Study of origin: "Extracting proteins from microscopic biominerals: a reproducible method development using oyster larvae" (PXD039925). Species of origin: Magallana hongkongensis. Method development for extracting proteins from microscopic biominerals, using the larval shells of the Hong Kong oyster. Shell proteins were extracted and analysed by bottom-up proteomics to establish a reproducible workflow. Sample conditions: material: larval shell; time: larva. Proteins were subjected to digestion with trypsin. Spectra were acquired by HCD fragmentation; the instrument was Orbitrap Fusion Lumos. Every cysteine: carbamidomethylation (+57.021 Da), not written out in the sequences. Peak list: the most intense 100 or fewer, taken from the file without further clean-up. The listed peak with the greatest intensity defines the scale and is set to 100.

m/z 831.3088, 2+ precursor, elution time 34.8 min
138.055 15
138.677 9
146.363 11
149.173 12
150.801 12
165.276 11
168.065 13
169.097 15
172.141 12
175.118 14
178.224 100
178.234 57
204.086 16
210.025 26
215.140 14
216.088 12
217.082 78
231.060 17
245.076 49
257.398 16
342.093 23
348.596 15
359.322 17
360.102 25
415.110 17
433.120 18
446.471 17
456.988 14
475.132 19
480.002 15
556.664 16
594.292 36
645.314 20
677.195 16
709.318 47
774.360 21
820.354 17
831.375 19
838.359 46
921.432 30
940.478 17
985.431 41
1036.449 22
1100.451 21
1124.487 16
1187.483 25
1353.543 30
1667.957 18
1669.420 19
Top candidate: DEDDSDFEDGGSM[Oxidation]VK
Assignment confidence: 99%
Also possible: -
Formula: C65H96N16O33S; Mass error: -1.0 ppm; Observed mass: 1660.603 Da; Peptide ends: one end was not made by the enzyme
Peak assignments: 594.292: y(6)+ | 709.318: y(7)+ | 838.359: y(8)+ | 985.431: y(9)+ | 1100.451: y(10)+ | 1187.483: y(11)+ | 245.076: b(2)+ | 360.102: b(3)+ | 475.132: b(4)+ | 677.195: b(6)+ | 774.360: y(8)-CH4SO+ | 820.354: y(8)-H2O+ | 921.432: y(9)-CH4SO+ | 1353.543: y(13)-CH4SO+ | 342.093: b(3)-H2O+ | 217.082: a(2)+ | 433.120: internal DDSD